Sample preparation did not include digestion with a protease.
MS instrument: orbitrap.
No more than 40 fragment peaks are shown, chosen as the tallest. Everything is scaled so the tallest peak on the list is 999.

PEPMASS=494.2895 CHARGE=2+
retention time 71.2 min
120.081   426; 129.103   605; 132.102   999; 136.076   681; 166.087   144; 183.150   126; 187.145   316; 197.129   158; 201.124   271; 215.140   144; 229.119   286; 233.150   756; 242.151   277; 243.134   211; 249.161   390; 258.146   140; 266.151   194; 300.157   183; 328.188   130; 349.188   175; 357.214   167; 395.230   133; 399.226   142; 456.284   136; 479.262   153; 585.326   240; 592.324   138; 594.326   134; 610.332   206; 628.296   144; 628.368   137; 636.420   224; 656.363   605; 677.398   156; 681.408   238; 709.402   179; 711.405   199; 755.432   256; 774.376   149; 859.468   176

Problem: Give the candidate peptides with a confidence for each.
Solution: KEVVEAVTI
Certainty: 0.99
Runners-up: n/a

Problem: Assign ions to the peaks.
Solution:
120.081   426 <?>; 129.103   605 <?>; 132.102   999 <y1>; 136.076   681 <?>; 166.087   144 <?>; 183.150   126 <?>; 187.145   316 <?>; 197.129   158 <?>; 201.124   271 <?>; 215.140   144 <y2-H2O>; 229.119   286 <?>; 233.150   756 <y2>; 242.151   277 <?>; 243.134   211 <?>; 249.161   390 <?>; 258.146   140 <b2>; 266.151   194 <?>; 300.157   183 <int. VEA>; 328.188   130 <int. EVV>; 349.188   175 <?>; 357.214   167 <b3>; 395.230   133 <?>; 399.226   142 <int. VVEA>; 456.284   136 <b4>; 479.262   153 <?>; 585.326   240 <b5>; 592.324   138 <?>; 594.326   134 <?>; 610.332   206 <?>; 628.296   144 <?>; 628.368   137 <a6>; 636.420   224 <?>; 656.363   605 <b6>; 677.398   156 <?>; 681.408   238 <?>; 709.402   179 <?>; 711.405   199 <?>; 755.432   256 <b7>; 774.376   149 <?>; 859.468   176 <?>

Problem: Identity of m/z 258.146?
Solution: The signal at m/z 258.146 is annotated b2: the first 2 residues (KE), charge 1+.

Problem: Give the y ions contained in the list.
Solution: y1 and y2.

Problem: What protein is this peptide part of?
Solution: Large ribosomal subunit protein uL3 (RPL3, P39023), residues 70 to 78.